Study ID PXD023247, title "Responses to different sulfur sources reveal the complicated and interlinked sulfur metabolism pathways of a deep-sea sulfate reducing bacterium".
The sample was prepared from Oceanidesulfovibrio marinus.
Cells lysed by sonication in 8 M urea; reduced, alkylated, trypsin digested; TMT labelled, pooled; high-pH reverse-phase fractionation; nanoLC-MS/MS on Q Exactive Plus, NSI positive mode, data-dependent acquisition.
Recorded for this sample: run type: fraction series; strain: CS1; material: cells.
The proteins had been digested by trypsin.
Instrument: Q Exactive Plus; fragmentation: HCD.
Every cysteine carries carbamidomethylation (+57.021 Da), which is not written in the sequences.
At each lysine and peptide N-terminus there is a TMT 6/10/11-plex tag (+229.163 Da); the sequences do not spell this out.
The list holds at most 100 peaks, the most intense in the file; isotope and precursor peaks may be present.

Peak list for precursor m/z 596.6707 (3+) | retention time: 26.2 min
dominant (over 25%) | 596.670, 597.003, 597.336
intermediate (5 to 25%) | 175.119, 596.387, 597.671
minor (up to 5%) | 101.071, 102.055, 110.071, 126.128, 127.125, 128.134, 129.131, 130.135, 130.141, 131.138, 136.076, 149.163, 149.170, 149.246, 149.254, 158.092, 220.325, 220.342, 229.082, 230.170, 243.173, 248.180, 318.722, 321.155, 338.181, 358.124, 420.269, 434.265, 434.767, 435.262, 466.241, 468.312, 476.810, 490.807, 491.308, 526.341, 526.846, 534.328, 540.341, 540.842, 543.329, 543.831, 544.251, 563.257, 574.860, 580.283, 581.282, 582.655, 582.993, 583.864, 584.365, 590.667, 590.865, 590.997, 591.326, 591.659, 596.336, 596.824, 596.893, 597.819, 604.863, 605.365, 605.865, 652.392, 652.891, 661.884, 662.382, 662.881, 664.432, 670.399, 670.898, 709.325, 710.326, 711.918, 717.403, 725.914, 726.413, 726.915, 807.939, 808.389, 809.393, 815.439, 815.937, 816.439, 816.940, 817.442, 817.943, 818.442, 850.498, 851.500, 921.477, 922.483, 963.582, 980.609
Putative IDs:
  VRPVGELVENQYR | 99%
Precursor mass error: +0.6 ppm | Backbone bonds with an ion: 8 of 12 | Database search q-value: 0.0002 | Source protein: DNA-directed RNA polymerase subunit beta (rpoB, A0ABX6NLD5) | Protein positions: 452-464 | Taxon: Oceanidesulfovibrio marinus | Precursor neutral mass: 1786.990 Da | Order taken from the database: V1-R2, P3-E6
Labelled peaks:
101.071  immonium Q
102.055  immonium E
126.128  reporter ion
127.125  reporter ion
128.134  reporter ion
129.131  reporter ion
130.135  reporter ion
130.141  reporter ion
131.138  reporter ion
136.076  immonium Y
158.092  y1-NH3
175.119  y1
230.170  whole tag
243.173  b2^2
321.155  y2-NH3
338.181  y2
434.265  b6^2
434.767  b6^2 iso1
466.241  y3
468.312  b2-NH3
490.807  b7^2
491.308  b7^2 iso1
540.341  b8^2
540.842  b8^2 iso1
563.257  y4-NH3
580.283  y4
581.282  y4 iso1
590.667  p-H2O^3
590.997  p-NH3^3
591.326  p-NH3^3 iso1
591.659  p-NH3^3 iso2
596.670  p^3
597.003  p^3 iso1
597.336  p^3 iso2
597.671  p^3 iso3
604.863  b9^2
605.365  b9^2 iso1
605.865  b9^2 iso2
661.884  b10^2
662.382  b10^2 iso1
662.881  b10^2 iso2
664.432  b4-NH3
709.325  y5
710.326  y5 iso1
717.403  b11-NH3^2
725.914  b11^2
726.413  b11^2 iso1
726.915  b11^2 iso2
808.389  y6
809.393  y6 iso1
850.498  b6-NH3
851.500  b6-NH3 iso1
921.477  y7
922.483  y7 iso1
963.582  b7-NH3
980.609  b7